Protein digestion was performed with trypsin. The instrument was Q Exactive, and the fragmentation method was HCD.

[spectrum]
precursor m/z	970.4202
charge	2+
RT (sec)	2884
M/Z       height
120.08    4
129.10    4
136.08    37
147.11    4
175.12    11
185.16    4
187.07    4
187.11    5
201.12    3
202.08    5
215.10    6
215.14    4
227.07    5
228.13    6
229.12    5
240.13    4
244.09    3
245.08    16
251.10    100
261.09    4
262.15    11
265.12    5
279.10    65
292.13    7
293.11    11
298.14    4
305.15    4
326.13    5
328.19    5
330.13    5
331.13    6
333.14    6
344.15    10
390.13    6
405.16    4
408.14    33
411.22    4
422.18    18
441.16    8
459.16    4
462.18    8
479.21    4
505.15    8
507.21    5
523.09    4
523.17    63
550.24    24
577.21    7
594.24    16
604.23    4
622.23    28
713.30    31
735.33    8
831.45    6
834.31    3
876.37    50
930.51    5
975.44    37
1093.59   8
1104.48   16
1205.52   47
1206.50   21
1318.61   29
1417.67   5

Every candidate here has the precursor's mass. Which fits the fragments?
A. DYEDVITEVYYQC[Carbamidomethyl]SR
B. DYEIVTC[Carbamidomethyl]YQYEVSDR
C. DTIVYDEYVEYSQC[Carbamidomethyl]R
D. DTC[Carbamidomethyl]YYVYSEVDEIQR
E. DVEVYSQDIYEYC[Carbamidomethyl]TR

DYEDVITEVYYQC[Carbamidomethyl]SR, listed as A. For the b and y ions, the match counts are 15 for A, 3 for B, 4 for C, 1 for D and 3 for E.

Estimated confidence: firm
Annotated peaks:
175.12 y1
262.15 y2
422.18 y3
550.24 y4
713.30 y5
876.37 y6
975.44 y7
1104.48 y8
1205.52 y9
1318.61 y10
1417.67 y11
279.10 b2
408.14 b3
523.17 b4
622.23 b5
405.16 y3-17
261.09 b2-18
390.13 b3-18
505.15 b4-18
604.23 b5-18
251.10 a2
594.24 a5
187.11 int(DV-28)
201.12 int(EV-28)
215.10 int(DV)
215.14 int(IT)
227.07 int(ED-18)
229.12 int(EV)
245.08 int(ED)
265.12 int(YE-28)
292.13 int(YQ)
293.11 int(YE)
326.13 int(EDV-18)
328.19 int(DVI)
344.15 int(EDV)
507.21 int(YEDV)
136.08 Y immonium
Probable co-eluting peptide: SGGEYQLIYVLNQDTIK [z=2] - y1 147.11, b3 202.08, b4 331.13, b7 735.33, y7 831.45, y9 1093.59